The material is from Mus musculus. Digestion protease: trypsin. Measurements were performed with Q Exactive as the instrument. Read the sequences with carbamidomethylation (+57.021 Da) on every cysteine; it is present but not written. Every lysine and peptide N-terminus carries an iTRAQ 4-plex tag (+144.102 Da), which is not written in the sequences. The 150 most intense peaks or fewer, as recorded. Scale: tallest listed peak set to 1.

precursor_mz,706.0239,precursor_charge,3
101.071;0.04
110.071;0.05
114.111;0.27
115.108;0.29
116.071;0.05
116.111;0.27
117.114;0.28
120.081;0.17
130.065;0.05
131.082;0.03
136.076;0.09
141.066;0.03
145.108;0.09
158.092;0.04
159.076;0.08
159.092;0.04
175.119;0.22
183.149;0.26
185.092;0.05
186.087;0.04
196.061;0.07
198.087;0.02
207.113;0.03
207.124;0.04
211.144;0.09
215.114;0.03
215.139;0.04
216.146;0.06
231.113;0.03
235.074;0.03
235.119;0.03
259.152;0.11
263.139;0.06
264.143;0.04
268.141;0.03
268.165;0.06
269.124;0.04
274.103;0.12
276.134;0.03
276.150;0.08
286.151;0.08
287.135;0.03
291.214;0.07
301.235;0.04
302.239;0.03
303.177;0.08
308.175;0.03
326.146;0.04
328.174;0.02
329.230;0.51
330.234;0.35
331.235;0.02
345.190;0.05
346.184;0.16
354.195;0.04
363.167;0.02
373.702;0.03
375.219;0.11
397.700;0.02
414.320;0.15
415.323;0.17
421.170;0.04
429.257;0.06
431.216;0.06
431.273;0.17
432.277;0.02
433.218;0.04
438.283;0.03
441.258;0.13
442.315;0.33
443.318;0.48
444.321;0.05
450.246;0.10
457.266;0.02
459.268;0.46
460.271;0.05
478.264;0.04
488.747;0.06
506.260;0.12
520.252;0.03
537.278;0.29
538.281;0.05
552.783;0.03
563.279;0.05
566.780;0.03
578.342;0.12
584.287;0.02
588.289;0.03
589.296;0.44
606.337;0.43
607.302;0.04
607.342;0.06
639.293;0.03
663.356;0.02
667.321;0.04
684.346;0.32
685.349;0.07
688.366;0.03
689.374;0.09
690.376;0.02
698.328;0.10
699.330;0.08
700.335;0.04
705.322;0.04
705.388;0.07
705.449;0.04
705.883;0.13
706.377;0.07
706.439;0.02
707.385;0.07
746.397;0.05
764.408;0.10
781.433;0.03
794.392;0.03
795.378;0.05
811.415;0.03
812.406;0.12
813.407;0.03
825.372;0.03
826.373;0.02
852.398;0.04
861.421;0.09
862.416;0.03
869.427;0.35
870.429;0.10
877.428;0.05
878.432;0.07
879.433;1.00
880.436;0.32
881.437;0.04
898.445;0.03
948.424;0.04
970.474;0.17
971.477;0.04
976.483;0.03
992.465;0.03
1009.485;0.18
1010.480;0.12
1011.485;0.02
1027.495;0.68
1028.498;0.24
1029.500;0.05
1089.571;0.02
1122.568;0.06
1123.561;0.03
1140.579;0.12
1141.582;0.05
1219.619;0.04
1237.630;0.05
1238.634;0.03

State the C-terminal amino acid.
Arginine [R].

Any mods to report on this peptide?
No modification to report.

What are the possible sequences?
NSLFTGDPLGTGQFSFQR (very strong)

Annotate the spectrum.
175.119 y1, 303.177 y2, 450.246 y3, 537.278 y4, 684.346 y5, 812.406 y6, 869.427 y7, 970.474 y8, 1027.495 y9, 1140.579 y10, 1237.630 y11, 259.152 b1, 346.184 b2, 459.268 b3, 606.337 b4, 764.408 b6, 879.433 b7, 976.483 b8, 1089.571 b9, 158.092 y1-NH3, 286.151 y2-NH3, 433.218 y3-NH3, 520.252 y4-NH3, 667.321 y5-NH3, 794.392 y6-H2O, 795.378 y6-NH3, 397.700 y6-H2O++, 852.398 y7-NH3, 1009.485 y9-H2O, 1122.568 y10-H2O, 1219.619 y11-H2O, 877.428 y16-NH3++, 328.174 b2-H2O, 441.258 b3-H2O, 689.374 b5-H2O, 746.397 b6-H2O, 861.421 b7-H2O, 431.273 a3, 578.342 a4, 131.082 int(TG-CO), 141.066 int(TG-H2O), 159.076 int(TG), 183.149 int(PL-CO), 186.087 int(GQ), 211.144 int(PL), 268.165 int(PLG), 269.124 int(TGQ-H2O), 274.103 int(TGD), 276.134 int(QF), 287.135 int(TGQ), 363.167 int(QFS), 421.170 int(FTGD), 101.071 Imm-Q, 120.081 Imm-F, 145.108 whole tag, 114.111 tag reporter, 115.108 tag reporter, 116.111 tag reporter, 117.114 tag reporter, 432.277 a3 13C, 460.271 b3 13C, 538.281 y4 13C, 607.342 b4 13C, 685.349 y5 13C, 690.376 b5-H2O 13C, 813.407 y6 13C, 870.429 y7 13C, 880.436 b7 13C, 881.437 b7 13C2, 971.477 y8 13C, 1010.480 y9-H2O 13C, 1011.485 y9-H2O 13C2, 1028.498 y9 13C, 1029.500 y9 13C2, 1141.582 y10 13C, 1238.634 y11 13C

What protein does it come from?
Sec1 family domain-containing protein 1 (Scfd1, Q8BRF7), residues 235 to 252.

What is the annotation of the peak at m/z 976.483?
The signal at m/z 976.483 is annotated b8: the first 8 residues (NSLFTGDP), charge 1+.